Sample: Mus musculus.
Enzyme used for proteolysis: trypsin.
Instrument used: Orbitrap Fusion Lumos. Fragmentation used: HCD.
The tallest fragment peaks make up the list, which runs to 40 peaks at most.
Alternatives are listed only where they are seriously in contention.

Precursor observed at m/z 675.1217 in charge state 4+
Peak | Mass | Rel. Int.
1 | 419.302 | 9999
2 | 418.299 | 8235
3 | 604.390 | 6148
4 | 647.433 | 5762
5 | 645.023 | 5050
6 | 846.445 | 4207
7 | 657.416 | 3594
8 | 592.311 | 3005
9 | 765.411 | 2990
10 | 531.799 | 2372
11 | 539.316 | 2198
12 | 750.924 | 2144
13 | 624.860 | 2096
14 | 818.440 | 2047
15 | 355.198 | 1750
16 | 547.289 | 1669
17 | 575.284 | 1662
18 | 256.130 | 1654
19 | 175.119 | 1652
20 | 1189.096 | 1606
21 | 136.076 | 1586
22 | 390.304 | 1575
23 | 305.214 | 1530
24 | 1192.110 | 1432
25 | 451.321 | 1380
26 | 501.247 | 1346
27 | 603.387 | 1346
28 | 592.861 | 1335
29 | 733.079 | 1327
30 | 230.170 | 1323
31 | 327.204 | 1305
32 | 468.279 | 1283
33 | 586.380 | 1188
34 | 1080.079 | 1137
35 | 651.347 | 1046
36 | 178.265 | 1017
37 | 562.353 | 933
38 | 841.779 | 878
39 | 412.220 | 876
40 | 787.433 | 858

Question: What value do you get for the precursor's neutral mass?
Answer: From (m/z − 1.00728) × 4 we get 2696.458 Da.

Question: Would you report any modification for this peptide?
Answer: Modified: yes (a TMTpro tag on the N-terminus and a TMTpro tag on K12).

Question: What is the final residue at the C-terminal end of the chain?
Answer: R (arginine).

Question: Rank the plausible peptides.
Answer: [+304.2071]-YAPEFREPLIDK[+304.2071]EYYR
Match confidence: 99%

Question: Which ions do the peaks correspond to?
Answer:
- Y immonium, 136.076
- y1, 175.119
- intact tag, 305.214
- b1, 468.279
- y3, 501.247
- y5^2, 531.799
- b2, 539.316
- y12^3, 645.023
- b13^3, 733.079
- y9^2, 750.924
- b4, 765.411
- b14^3, 787.433
- b11^2, 818.440
- b15^3, 841.779
- y14^2, 1080.079

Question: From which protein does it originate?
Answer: Small ribosomal subunit protein uS7m (Mrps7, Q80X85), residues 37 to 52.

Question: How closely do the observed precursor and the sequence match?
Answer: m/z calculated: 675.1188. Resulting error: +4.4 ppm.

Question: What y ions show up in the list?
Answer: y1, y3, y5, y9, y12 and y14.

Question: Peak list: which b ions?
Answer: b1, b2, b4, b11, b13, b14 and b15.